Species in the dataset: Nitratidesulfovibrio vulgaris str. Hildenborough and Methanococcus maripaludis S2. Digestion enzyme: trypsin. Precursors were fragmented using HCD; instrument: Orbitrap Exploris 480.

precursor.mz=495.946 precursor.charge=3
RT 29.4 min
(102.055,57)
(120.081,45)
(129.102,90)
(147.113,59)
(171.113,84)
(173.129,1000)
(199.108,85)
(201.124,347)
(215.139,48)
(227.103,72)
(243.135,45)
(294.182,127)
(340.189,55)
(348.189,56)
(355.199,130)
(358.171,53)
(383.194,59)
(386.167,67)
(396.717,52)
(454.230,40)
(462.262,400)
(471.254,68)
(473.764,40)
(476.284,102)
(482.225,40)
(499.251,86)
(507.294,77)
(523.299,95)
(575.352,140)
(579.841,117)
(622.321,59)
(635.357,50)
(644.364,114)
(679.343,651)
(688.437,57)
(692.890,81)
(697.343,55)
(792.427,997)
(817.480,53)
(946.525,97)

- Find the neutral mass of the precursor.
  1484.816 Da. Working: subtract the proton mass 1.00728 from the m/z, then multiply by 3.

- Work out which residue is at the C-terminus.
  That is lysine (K).

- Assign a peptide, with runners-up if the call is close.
  TPELVEEIVKNSK 99%

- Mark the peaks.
  102.055 [Imm-E], 129.102 [y1-H2O], 147.113 [y1], 171.113 [a2], 199.108 [b2], 340.189 [internal PEL], 348.189 [y3], 462.262 [y12+++], 473.764 [y8++], 476.284 [y4], 523.299 [y9++], 575.352 [y5], 579.841 [y10++], 635.357 [y11-H2O++], 644.364 [y11++], 688.437 [y6], 692.890 [y12++], 697.343 [internal PELVEE], 817.480 [y7], 946.525 [y8]